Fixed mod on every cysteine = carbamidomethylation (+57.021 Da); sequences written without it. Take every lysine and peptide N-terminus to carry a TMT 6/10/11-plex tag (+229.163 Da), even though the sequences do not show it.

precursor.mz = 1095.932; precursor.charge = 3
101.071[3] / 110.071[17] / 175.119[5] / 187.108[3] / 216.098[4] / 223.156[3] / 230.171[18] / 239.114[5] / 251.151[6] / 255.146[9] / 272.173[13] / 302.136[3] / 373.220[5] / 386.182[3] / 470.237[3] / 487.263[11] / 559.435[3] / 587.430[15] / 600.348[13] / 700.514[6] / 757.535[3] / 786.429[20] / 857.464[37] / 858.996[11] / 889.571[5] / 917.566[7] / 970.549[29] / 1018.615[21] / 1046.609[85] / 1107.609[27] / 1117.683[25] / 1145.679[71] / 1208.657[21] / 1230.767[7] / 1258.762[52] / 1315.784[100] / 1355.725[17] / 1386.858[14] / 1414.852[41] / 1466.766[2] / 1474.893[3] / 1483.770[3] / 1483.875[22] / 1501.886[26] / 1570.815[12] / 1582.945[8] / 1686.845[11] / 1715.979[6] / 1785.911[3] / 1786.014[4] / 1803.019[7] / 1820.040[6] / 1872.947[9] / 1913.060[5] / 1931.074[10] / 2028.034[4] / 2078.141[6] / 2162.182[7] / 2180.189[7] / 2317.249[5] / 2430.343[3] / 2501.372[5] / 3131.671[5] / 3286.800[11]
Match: KLGCEVLGVSVDSQFTHLAWINTPR [near certain]
Modified residues: only the fixed ones | Molecular formula: C142[13C]8H239N37[15N]2O41S | Calculated monoisotopic mass: 3284.7745 Da | Backbone bonds with an ion: 23 of 24 | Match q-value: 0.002 | Species: Homo sapiens
Peak labels: 175.12: y1, 272.17: y2, 373.22: y3, 487.26: y4, 600.35: y5, 786.43: y6, 857.46: y7, 970.55: y8, 1107.61: y9, 1208.66: y10, 1355.73: y11, 1570.82: y13, 2028.03: y18, 587.43: b1, 700.51: b2, 757.54: b3, 917.57: b4, 1046.61: b5, 1145.68: b6, 1258.76: b7, 1315.78: b8, 1414.85: b9, 1501.89: b10, 1715.98: b12, 1803.02: b13, 1931.07: b14, 2078.14: b15, 255.15: y2-NH3, 470.24: y4-NH3, 1466.77: y12-NH3, 1483.88: b10-H2O, 1582.95: b11-H2O, 1913.06: b14-H2O, 559.44: a1, 889.57: a4, 1018.62: a5, 1117.68: a6, 1230.77: a7, 1386.86: a9, 187.11: int(VS), 216.10: int(SQ), 223.16: int(HL-CO), 239.11: int(TH), 251.15: int(HL), 302.14: int(SVD), 386.18: int(FTH), 101.07: imm. Q, 110.07: imm. H, 230.17: whole tag

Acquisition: Biological source: Homo sapiens. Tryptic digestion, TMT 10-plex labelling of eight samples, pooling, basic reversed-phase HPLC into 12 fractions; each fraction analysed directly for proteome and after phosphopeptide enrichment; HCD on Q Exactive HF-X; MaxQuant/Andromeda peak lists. Conditions of this sample: strain: iPSC line with NKX2-1 GFP and SFTPC tdTomato reporters; material: iPSC-derived alveolar epithelial type 2 cells; genotype: doxycycline-inducible KRAS G12D in AAVS1; extract: whole proteome; tmt mix: doxycycline vs vehicle. The protease used was trypsin. Run on Q Exactive HF-X. Note that fragments of known charge are reported as if singly charged.